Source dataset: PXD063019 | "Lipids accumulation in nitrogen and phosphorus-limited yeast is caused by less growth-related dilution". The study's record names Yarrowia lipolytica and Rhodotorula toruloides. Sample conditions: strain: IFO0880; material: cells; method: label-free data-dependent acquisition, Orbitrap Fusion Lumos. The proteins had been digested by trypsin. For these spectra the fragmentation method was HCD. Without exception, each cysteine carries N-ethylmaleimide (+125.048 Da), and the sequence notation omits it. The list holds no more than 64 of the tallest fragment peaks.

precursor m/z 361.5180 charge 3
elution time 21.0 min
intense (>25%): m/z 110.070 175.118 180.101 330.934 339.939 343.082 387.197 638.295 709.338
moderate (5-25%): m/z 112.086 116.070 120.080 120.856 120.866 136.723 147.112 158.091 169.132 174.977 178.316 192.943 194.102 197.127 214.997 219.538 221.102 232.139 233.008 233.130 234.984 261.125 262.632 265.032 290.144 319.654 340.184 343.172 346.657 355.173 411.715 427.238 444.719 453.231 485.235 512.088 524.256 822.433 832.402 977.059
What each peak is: {"Imm-H": 110.070, "Imm-R-NH3": 112.086, "y1-NH3": 158.091, "y1": 175.118, "y3^2+": 194.102, "b2-CH4SO": 197.127, "a2": 233.130, "b2": 261.125, "y4^2+": 262.632, "y2": 290.144, "y5^2+": 319.654, "precursor-CH4SO^3+": 340.184, "y6-NH3^2+": 346.657, "y6^2+": 355.173, "y3": 387.197, "y7^2+": 411.715, "b4-H2O": 427.238, "y8-CH4SO^2+": 453.231, "y8^2+": 485.235, "y4": 524.256, "y5": 638.295, "y6": 709.338, "y7": 822.433}
Candidate: IM[+15.9949]LANHPDR, 99%
Mods: oxidation on M2
Chemical formula: C45H75N15O14S
Calculated monoisotopic mass: 1081.5339 Da
Mass error: -1.6 ppm
Intensity explained: 59%
Backbone bonds with an ion: 8 of 8
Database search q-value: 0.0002
Observed mass: 1081.532 Da